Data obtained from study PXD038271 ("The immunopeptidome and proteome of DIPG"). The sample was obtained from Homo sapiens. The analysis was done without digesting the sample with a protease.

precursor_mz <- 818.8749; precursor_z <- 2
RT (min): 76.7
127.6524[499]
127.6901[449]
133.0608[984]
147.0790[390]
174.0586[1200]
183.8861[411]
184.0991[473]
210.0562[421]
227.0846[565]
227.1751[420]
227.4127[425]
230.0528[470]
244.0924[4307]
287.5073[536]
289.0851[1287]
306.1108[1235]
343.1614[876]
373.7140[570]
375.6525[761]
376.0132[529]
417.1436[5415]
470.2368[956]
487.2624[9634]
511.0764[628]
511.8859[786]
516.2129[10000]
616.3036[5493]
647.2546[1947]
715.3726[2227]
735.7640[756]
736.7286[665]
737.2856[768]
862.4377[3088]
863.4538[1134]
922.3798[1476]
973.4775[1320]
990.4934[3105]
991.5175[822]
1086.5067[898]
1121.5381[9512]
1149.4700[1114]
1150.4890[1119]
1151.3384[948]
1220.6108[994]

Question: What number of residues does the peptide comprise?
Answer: The peptide has 13 residues.

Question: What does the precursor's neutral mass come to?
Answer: It comes to 1635.735 Da, via (m/z − 1.00728) × 2.

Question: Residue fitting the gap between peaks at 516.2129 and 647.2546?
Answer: The observed gap, 131.0417, agrees with the residue mass of methionine (M), 131.0405.

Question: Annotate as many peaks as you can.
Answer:
mz,ion
147.0790,y1
487.2624,y4
616.3036,y5
715.3726,y6
862.4377,y7
990.4934,y8
1121.5381,y9
1220.6108,y10
174.0586,b1
289.0851,b2
417.1436,b3
516.2129,b4
647.2546,b5
922.3798,b7
1150.4890,b9
470.2368,y4-NH3
973.4775,y8-NH3
244.0924,int(DQ)
343.1614,int(DQV)

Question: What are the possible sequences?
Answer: [Acetyl]-MDQVMQFVEPSRQ (99%)

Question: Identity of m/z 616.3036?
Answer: Peak at m/z 616.3036, assigned y5: the last 5 residues (EPSRQ), charge 1+.

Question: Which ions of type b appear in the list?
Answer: b1, b2, b3, b4, b5, b7 and b9.

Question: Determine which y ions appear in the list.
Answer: y1, y4, y5, y6, y7, y8, y9 and y10.